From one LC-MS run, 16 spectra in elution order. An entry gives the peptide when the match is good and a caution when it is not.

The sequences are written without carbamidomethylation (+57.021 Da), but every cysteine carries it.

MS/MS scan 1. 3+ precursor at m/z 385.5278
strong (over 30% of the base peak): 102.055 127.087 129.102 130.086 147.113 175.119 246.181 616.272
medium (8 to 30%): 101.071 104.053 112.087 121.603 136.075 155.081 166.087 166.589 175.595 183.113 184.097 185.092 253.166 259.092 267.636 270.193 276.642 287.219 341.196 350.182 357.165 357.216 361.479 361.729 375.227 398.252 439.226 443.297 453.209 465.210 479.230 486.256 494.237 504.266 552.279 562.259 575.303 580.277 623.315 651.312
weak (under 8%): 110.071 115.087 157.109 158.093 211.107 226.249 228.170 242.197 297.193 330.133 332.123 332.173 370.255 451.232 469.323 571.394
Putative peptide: unknown

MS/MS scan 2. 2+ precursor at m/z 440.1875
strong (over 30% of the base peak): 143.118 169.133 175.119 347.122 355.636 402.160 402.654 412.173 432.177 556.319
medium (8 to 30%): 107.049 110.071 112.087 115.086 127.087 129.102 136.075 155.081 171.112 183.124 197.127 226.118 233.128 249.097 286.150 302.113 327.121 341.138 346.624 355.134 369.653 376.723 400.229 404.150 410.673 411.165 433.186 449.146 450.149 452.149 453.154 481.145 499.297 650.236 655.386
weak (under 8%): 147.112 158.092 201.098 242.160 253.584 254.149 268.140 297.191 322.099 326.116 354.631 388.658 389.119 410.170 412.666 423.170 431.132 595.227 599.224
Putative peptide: unknown

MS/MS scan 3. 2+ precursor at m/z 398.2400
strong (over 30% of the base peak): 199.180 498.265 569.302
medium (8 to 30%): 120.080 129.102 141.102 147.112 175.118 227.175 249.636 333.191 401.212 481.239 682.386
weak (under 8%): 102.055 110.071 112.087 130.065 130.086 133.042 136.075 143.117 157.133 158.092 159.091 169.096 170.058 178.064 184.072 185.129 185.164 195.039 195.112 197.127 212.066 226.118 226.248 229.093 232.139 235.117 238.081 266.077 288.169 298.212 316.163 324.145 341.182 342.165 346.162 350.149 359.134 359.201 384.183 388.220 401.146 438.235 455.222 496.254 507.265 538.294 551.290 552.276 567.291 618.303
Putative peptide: IIAPPER
Reliability: moderate, 75%
Next best: none of these (very weak, 25%)
Fragment matches:
  175.118 y1+
  401.212 y3+
  498.265 y4+
  249.636 y4++
  569.302 y5+
  682.386 y6+
  227.175 b2+
  298.212 b3+
  158.092 y1-NH3+
  384.183 y3-NH3+
  481.239 y4-NH3+
  551.290 y5-H2O+
  552.276 y5-NH3+
  199.180 a2+
  141.102 int(AP-CO)
  157.133 int(IA-CO)
  169.096 int(AP)
  185.129 int(IA)
  195.112 int(PP)
  102.055 imm. E
  112.087 imm. R-NH3

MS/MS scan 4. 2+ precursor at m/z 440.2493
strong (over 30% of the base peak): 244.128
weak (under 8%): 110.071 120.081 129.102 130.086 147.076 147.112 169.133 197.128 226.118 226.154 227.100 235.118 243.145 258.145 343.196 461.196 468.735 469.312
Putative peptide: not identified

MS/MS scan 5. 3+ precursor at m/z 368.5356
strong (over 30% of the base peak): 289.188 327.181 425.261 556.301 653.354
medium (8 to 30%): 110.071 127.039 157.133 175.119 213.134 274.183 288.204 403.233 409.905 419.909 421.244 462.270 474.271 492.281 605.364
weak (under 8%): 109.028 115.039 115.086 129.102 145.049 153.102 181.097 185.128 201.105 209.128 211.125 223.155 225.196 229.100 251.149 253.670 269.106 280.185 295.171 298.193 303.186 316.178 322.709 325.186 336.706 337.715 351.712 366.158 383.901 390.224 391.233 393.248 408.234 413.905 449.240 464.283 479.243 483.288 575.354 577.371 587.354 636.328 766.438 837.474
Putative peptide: unassigned

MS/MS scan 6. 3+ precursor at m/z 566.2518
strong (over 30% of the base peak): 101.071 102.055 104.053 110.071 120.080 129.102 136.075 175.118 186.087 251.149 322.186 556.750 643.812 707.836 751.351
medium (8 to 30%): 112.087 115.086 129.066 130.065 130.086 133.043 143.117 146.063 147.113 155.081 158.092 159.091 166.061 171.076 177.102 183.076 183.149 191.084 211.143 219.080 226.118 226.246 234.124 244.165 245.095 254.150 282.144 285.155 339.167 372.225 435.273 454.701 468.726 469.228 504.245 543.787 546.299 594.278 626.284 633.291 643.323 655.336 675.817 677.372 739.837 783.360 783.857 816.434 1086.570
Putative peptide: MSQVM[Oxidation]REWEEAER
Reliability: strong, 90%
Theoretical neutral mass: 1695.7345 Da; Precursor mass error: -0.5 ppm; Backbone bonds with an ion: 7 of 12; Organism: Homo sapiens
Fragment matches:
  175.118 y1+
  504.245 y4+
  633.291 y5+
  626.284 y9++
  675.817 y10++
  739.837 y11++
  783.360 y12++
  219.080 b2+
  158.092 y1-NH3+
  594.278 y9-CH4SO++
  643.812 y10-CH4SO++
  191.084 a2+
  101.071 imm. Q
  102.055 imm. E
  104.053 imm. M
  112.087 imm. R-NH3
  159.091 imm. W
  783.857 y12++ isotope

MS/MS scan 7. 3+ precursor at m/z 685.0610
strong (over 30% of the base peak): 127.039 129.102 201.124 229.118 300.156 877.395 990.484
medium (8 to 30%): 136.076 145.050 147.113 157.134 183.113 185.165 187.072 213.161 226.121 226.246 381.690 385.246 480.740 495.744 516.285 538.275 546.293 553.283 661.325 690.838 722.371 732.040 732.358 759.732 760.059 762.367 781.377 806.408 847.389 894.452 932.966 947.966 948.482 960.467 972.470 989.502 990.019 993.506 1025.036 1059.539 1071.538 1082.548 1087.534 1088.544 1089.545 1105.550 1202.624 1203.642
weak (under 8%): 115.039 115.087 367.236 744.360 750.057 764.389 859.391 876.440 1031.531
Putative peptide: unknown

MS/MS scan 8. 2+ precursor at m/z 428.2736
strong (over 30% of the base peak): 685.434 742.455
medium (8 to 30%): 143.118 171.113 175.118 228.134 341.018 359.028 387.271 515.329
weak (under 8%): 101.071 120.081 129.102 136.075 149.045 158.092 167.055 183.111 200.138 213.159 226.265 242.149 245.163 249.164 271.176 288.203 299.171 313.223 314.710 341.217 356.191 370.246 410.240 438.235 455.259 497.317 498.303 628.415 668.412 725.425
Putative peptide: LGGLQVLR
Reliability: very strong, 98%
Theoretical neutral mass: 854.5338 Da; Precursor mass error: -1.3 ppm; Backbone bonds with an ion: 7 of 7; Organism: Homo sapiens
Fragment matches:
  175.118 y1+
  288.203 y2+
  387.271 y3+
  515.329 y4+
  628.415 y5+
  314.710 y5++
  685.434 y6+
  742.455 y7+
  171.113 b2+
  228.134 b3+
  341.217 b4+
  158.092 y1-NH3+
  271.176 y2-NH3+
  370.246 y3-NH3+
  497.317 y4-H2O+
  498.303 y4-NH3+
  668.412 y6-NH3+
  725.425 y7-NH3+
  143.118 a2+
  200.138 a3+
  313.223 a4+
  213.159 int(VL)
  242.149 int(LQ)
  299.171 int(GLQ)
  356.191 int(GGLQ)
  101.071 imm. Q

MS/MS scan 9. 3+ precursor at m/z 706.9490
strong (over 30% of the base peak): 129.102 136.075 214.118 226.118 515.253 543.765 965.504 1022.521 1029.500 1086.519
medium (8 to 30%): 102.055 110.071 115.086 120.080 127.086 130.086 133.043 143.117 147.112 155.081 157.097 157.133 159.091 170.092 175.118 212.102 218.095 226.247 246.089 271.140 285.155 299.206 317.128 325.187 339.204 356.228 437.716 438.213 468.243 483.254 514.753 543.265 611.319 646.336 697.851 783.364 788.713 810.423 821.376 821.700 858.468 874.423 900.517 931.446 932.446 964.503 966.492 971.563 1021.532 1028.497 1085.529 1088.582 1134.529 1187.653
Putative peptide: unknown
Part of the spectrum fits: GVGLGPGPMGLM[Oxidation]GPR (2+), giving b2+ 157.097, y1+ 175.118, b3+ 214.118, y6+ 646.336, y8+ 874.423, y9+ 931.446, y10+ 1028.497, y11+ 1085.529

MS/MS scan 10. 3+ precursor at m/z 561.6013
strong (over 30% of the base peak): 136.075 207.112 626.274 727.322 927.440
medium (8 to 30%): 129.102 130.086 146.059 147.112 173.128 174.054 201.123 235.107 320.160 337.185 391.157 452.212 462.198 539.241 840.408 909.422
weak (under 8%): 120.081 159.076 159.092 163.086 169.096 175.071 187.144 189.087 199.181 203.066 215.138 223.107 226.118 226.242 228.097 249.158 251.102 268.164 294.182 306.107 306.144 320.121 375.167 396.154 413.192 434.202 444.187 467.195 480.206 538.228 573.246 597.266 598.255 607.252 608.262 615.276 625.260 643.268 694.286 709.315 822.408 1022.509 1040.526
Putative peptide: none found

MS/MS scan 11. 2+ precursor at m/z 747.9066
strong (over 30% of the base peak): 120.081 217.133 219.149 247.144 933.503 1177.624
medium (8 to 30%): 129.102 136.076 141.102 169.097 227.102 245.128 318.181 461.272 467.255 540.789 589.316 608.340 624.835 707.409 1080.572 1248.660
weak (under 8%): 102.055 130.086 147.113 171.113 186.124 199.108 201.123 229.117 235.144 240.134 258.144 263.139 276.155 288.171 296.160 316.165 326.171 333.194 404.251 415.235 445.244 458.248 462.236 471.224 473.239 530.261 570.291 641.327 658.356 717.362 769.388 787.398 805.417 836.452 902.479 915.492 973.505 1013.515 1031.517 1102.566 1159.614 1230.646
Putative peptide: no peptide assigned

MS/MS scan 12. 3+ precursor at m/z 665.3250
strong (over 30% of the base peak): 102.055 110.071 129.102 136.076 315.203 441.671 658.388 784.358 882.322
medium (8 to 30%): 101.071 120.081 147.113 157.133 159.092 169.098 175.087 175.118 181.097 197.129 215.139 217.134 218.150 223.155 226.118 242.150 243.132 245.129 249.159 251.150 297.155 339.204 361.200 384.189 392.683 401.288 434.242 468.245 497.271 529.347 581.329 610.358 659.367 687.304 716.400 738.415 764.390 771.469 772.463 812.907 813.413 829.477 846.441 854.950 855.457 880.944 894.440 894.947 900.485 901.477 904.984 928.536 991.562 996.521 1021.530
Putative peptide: not identified

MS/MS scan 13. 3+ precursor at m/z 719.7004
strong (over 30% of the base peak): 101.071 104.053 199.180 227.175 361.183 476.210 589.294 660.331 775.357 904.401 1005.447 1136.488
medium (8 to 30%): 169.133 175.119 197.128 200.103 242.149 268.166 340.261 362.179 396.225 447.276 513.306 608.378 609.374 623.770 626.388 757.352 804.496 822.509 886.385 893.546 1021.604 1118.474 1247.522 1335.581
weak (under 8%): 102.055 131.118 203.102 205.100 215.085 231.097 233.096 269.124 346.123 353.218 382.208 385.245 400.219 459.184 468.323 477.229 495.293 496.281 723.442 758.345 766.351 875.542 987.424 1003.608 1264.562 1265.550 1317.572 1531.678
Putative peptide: ILLQGTPVAQMTEDAIDGER
Reliability: very strong, 99%
Theoretical neutral mass: 2156.0783 Da; Precursor mass error: +0.5 ppm; Backbone bonds with an ion: 15 of 19; Organism: Bos taurus
Fragment matches:
  175.119 y1+
  361.183 y3+
  476.210 y4+
  589.294 y5+
  660.331 y6+
  775.357 y7+
  904.401 y8+
  1005.447 y9+
  1136.488 y10+
  1335.581 y12+
  766.351 y14++
  227.175 b2+
  340.261 b3+
  626.388 b6+
  723.442 b7+
  822.509 b8+
  893.546 b9+
  1021.604 b10+
  459.184 y4-NH3+
  757.352 y7-H2O+
  886.385 y8-H2O+
  1118.474 y10-H2O+
  1247.522 y11-NH3+
  623.770 y11-H2O++
  1317.572 y12-H2O+
  608.378 b6-H2O+
  804.496 b8-H2O+
  875.542 b9-H2O+
  199.180 a2+
  169.133 int(PV-CO)
  197.128 int(PV)
  200.103 int(AQ)
  203.102 int(TE-CO)
  205.100 int(MT-CO)
  215.085 int(MT-H2O)
  231.097 int(TE)
  233.096 int(MT)
  242.149 int(LQ)
  268.166 int(PVA)
  346.123 int(TED)
  396.225 int(PVAQ)
  400.219 int(LQGT)
  101.071 imm. Q
  102.055 imm. E
  104.053 imm. M

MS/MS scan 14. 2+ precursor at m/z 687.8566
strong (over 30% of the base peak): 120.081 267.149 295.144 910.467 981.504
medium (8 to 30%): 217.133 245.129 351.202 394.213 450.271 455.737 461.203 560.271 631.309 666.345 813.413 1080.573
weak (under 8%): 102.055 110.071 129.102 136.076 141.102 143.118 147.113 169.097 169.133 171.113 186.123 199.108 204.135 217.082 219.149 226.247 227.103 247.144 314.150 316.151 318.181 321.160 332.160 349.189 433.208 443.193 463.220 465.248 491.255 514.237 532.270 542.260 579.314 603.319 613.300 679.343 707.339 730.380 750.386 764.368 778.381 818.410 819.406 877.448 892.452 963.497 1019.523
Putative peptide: unknown

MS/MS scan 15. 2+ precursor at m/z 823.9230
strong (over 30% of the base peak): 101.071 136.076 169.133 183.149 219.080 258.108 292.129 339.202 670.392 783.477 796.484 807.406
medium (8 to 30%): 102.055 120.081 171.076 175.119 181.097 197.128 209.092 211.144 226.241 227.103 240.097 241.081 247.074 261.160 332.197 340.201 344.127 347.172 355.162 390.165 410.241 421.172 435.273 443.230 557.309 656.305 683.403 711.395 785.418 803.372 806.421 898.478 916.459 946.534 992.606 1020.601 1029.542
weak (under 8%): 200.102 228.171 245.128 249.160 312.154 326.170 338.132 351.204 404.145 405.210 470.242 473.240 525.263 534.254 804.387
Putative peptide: not identified

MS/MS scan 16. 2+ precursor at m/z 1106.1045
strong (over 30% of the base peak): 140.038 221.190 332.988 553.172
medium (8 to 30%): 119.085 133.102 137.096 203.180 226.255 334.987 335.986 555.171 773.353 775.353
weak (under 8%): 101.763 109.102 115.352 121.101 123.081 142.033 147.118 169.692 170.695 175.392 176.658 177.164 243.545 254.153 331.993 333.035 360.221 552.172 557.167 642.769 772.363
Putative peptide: unidentified

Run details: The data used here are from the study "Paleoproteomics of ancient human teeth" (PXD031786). Material from Homo sapiens was analysed. Sample details: material: ancient tooth. Digest: trypsin. Source instrument: Orbitrap Exploris 480.